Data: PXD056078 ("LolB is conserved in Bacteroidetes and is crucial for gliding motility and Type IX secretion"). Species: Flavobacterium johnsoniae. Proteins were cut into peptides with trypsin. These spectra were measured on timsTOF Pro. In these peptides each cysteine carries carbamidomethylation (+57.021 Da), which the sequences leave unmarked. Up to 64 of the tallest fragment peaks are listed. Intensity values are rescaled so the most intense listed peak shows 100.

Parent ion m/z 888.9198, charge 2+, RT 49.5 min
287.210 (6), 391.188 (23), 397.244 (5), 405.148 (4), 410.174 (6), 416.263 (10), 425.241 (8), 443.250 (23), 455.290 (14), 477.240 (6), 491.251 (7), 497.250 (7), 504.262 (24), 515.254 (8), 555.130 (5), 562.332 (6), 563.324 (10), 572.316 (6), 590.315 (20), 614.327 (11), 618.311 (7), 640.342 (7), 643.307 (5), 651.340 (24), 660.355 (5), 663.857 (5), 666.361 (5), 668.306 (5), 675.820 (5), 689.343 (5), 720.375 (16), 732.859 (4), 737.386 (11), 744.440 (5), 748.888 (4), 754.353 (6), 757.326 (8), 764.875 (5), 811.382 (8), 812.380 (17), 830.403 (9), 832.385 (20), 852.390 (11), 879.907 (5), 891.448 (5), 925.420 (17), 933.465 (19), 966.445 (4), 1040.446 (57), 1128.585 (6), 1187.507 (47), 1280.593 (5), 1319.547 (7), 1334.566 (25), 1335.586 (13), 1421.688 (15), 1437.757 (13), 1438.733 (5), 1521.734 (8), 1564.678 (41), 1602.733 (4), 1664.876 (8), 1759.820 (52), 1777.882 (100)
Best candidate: LVTEFFDNCFIDTR
Confidence in the match: secure
Chemical formula: C80H117N19O25S
Share of listed intensity explained: 41%
Bond coverage: 10 of 13
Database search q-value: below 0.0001
Species: Flavobacterium johnsoniae
Observed mass: 1775.825 Da
Stretches of unproven order: T3-E4, F10-I11, D12-T13
Ion assignments:
y3	391.188
y5	651.340
y6	811.382
y7	925.420
y8	1040.446
y9	1187.507
y10	1334.566
y12	1564.678
y13 2+	832.385
b4	443.250
b5	590.315
b6	737.386
b8	966.445
b13	1602.733
b4-H2O	425.241
b5-H2O	572.316
prec-H2O 2+	879.907
internal-FFD	410.174